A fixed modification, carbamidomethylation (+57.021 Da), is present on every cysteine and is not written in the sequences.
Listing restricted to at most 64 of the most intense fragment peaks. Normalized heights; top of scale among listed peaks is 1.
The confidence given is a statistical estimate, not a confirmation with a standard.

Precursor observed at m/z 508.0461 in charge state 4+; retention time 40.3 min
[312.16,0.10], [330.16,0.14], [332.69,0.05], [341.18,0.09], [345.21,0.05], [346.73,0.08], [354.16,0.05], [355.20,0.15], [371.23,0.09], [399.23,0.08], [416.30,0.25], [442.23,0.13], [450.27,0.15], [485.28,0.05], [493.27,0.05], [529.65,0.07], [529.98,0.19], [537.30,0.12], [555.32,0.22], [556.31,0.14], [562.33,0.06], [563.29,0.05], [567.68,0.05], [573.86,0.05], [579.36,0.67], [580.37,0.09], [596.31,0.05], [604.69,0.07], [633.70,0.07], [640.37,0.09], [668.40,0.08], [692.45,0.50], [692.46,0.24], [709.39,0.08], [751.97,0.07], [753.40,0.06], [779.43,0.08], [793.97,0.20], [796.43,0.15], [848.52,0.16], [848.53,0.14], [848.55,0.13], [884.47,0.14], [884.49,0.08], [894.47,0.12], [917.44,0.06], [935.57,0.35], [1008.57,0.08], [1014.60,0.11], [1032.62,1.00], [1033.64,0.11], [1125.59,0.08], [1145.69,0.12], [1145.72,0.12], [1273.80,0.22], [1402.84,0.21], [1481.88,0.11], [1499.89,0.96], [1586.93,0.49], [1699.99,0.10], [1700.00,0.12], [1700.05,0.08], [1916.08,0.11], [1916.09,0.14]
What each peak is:
| m/z | ion |
|---|---|
| 312.16 | b3-H2O |
| 330.16 | b3 |
| 341.18 | internal-PSGV |
| 346.73 | y5++ |
| 371.23 | internal-EKL |
| 416.30 | y3 |
| 442.23 | internal-SPEK |
| 529.65 | y14+++ |
| 562.33 | y4-NH3 |
| 579.36 | y4 |
| 692.45 | y5 |
| 793.97 | y14++ |
| 848.53 | y7 |
| 884.47 | b8 |
| 935.57 | y8 |
| 1014.60 | y9-H2O |
| 1032.62 | y9 |
| 1145.72 | y10 |
| 1273.80 | y11 |
| 1402.84 | y12 |
| 1481.88 | y13-H2O |
| 1499.89 | y13 |
| 1586.93 | y14 |
| 1700.00 | y15 |
| 1916.09 | y17 |
Best match: LSELSPEKLPSGVIYIKR, probability 0.99
Elemental formula: C93H157N23O27; Mass error: -3.3 ppm; Bond coverage: 13 of 17; Residues the ladder does not order: S2-E3, G12-V13, I16-R18

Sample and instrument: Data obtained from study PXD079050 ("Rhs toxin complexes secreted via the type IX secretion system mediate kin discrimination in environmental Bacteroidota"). Taxonomy: Chryseobacterium nematophagum. Sample conditions: material: culture supernatant (secreted proteins); genotype: wild type; time: overnight culture; extract: TCA precipitation. Enzyme: trypsin. Acquired on timsTOF HT.